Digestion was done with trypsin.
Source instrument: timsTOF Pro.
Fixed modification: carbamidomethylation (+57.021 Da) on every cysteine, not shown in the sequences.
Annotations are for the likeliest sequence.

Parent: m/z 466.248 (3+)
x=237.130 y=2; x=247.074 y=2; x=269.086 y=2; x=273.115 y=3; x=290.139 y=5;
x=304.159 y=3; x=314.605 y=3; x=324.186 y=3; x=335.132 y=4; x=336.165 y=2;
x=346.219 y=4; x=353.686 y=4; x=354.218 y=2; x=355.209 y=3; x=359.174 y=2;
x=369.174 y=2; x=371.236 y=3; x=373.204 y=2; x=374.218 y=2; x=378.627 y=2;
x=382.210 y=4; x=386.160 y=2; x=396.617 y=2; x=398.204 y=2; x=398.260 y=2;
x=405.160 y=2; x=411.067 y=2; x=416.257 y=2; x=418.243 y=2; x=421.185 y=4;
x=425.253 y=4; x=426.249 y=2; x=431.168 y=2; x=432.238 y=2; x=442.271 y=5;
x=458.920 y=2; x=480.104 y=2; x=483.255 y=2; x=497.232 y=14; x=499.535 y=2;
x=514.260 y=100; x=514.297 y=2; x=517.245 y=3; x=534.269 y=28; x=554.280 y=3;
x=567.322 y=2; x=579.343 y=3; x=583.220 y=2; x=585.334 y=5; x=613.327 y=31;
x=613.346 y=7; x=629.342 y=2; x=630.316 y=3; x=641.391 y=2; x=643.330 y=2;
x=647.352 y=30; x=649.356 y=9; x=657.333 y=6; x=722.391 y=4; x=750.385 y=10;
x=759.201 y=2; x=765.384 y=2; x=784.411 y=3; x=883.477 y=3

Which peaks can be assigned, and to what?
514.260 is b4 | 613.327 is b5 | 647.352 is y5 | 534.269 is y4 | 497.232 is b4-17 | 750.385 is b6 | 585.334 is a5 | 382.210 is b3-17 | 722.391 is a6 | 421.185 is y3 | 273.115 is y2-17 | 371.236 is a3 | 517.245 is y4-17 | 784.411 is y6 | 883.477 is y7 | 629.342 is y5-18 | 247.074 is internal-MD | 432.238 is b7^2+

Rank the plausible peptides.
RIEDVHLLMDR
Confidence in the match: very strong, 99%

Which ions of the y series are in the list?
y3, y4, y5, y6 and y7.

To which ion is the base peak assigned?
Peak at m/z 514.260, assigned b4: the first 4 residues (RIED), charge 1+.

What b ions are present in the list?
b4, b5, b6 and b7.